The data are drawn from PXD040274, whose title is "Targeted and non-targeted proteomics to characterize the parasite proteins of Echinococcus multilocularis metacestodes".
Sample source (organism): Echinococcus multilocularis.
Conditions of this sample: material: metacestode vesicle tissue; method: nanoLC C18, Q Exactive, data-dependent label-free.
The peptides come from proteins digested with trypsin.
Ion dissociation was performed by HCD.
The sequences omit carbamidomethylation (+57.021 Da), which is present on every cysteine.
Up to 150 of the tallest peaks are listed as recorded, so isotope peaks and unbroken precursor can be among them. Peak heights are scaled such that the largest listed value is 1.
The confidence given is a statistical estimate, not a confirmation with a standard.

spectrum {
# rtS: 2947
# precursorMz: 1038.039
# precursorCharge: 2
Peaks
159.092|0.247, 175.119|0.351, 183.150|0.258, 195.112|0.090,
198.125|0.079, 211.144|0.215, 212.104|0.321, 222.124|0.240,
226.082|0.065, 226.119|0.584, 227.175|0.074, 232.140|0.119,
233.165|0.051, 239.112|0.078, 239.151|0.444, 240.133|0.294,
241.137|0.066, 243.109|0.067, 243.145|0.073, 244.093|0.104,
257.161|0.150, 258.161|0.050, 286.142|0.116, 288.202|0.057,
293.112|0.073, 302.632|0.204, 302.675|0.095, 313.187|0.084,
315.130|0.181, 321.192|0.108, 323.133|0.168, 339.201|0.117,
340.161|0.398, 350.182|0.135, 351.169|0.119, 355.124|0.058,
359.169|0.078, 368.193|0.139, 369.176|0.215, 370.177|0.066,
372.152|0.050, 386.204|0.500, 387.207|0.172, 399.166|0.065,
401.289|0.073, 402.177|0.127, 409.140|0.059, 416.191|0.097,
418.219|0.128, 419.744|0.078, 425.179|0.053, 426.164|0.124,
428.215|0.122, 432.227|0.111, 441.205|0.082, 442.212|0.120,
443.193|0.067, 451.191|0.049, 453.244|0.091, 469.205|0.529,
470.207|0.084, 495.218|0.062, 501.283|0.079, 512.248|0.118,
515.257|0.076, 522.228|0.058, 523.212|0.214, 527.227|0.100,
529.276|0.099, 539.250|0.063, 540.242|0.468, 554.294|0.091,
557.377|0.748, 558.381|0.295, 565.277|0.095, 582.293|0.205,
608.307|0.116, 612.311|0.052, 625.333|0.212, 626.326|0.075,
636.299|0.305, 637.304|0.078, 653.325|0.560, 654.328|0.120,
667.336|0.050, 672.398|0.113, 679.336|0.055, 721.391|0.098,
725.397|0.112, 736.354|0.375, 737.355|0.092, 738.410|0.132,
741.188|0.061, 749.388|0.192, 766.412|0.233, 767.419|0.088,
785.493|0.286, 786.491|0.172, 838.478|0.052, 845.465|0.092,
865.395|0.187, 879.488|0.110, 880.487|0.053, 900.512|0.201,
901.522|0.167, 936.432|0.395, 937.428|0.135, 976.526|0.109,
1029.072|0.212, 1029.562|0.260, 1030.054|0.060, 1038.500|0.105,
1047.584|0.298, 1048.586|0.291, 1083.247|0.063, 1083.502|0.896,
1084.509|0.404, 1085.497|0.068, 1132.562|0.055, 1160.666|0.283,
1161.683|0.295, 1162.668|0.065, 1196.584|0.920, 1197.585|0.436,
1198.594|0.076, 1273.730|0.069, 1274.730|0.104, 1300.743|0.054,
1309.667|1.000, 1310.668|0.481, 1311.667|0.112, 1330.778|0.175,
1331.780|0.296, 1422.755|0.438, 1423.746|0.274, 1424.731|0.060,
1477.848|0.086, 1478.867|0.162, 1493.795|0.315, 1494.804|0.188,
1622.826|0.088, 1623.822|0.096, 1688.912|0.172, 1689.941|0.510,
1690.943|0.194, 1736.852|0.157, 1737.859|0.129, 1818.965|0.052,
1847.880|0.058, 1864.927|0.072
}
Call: IPQNEAIIIFAEGNFWGR (0.99)
PTMs: none; Calculated monoisotopic mass: 2074.0636 Da; Matched intensity: 48%; Cleavages seen: 15 of 17; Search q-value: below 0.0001; Protein: Ornithine aminotransferase (EmuJ_001032200, U6I0U1); Residues: 135-152; Precursor neutral mass: 2074.063 Da; Residues the ladder does not order: I1-P2, N14-F15
Assigned peaks:
y1+ 175.119
y2+ 232.140
y3+ 418.219
y5+ 679.336
y6+ 736.354
y7+ 865.395
y8+ 936.432
y9+ 1083.502
y10+ 1196.584
y11+ 1309.667
y12+ 1422.755
y13+ 1493.795
y14+ 1622.826
y15+ 1736.852
y16+ 1864.927
b2+ 211.144
b3+ 339.201
b4+ 453.244
b5+ 582.293
b6+ 653.325
b7+ 766.412
b8+ 879.488
y16-NH3+ 1847.880
b3-H2O+ 321.192
b6-NH3+ 636.299
b7-NH3+ 749.388
a2+ 183.150
a5+ 554.294
a6+ 625.333
a7+ 738.410
int(NEA) 315.130
int(PQN) 340.161
int(QNE) 372.152
int(NEAI) 428.215
int(PQNE) 469.205
int(PQNEA) 540.242
W immonium 159.092
int(PQNE) isotope 470.207
b6-NH3+ isotope 637.304
b6+ isotope 654.328
y6+ isotope 737.355
b7+ isotope 767.419
b8+ isotope 880.487
y8+ isotope 937.428
y9+ isotope 1084.509
y10+ isotope 1197.585
y10+ 2nd isotope 1198.594
y11+ isotope 1310.668
y11+ 2nd isotope 1311.667
y13+ isotope 1494.804
y14+ isotope 1623.822
y15+ isotope 1737.859